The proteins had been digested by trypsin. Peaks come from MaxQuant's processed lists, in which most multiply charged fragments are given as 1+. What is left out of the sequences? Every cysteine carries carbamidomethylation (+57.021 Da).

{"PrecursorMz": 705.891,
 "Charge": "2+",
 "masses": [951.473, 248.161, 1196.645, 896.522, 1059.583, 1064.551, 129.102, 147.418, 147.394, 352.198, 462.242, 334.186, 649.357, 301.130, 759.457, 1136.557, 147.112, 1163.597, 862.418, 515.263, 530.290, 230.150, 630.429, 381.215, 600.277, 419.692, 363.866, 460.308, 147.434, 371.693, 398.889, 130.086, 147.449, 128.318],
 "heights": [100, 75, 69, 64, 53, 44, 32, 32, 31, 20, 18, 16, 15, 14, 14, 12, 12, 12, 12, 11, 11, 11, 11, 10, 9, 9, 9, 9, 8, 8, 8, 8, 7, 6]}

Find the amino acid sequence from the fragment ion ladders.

The neutral mass calculated from the precursor m/z 705.891 and charge 2+ is 1409.767 Da.

Start at 19.018 (water plus a proton) and follow the y series from the C-terminus:
y1 147.112: +128.094 = K
y2 248.161: +101.049 = T
y4 460.308: +212.147 = a gap (could be L/I + V, in either order)
y6 630.429: +170.121 = a gap (could be A + V, or G + L/I, in either order)
y7 759.457: +129.028 = E
y8 896.522: +137.065 = H
y9 1059.583: +163.061 = Y
y10 1196.645: +137.062 = H
Spacing between the final y ion and MH+: 214.13 = a gap (could be L/I + T, in either order)

Starting from a proton (1.007), the b series reads from the N-terminus:
b 352.198: +351.191 = unidentified residues
b 515.263: +163.065 = Y
b 951.473: +436.210 = unidentified residues
b 1064.551: +113.078 = L/I
Spacing between the final b ion and MH+ minus water: 328.21 = unidentified residues

Given the precursor mass, the b ion at 1064.551 and the y ion at 248.161 break bonds that are 99.07 apart: V

Combined: [214.13]HYHE[170.121]LVTK. These steps give only the mass of each gap. Read L as L or I.

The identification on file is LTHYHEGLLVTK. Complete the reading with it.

LT accounts for the 214.13 gap (calc. 214.132).
GL accounts for the 170.121 gap (calc. 170.106).
The whole peptide comes to 1409.767 Da, against 1409.767 measured.

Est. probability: 0.99
Fragment ions: b8 at 951.473 | y2 at 248.161 | y10 at 1196.645 | y8 at 896.522 | y9 at 1059.583 | b9 at 1064.551 | y1-H2O at 129.102 | b3 at 352.198 | b3-H2O at 334.186 | y11++ at 649.357 | internal HY at 301.130 | y7 at 759.457 | y1 at 147.112 | b4 at 515.263 | y9++ at 530.290 | y2-H2O at 230.150 | y6 at 630.429 | b7++ at 419.692 | y4 at 460.308 | y1-NH3 at 130.086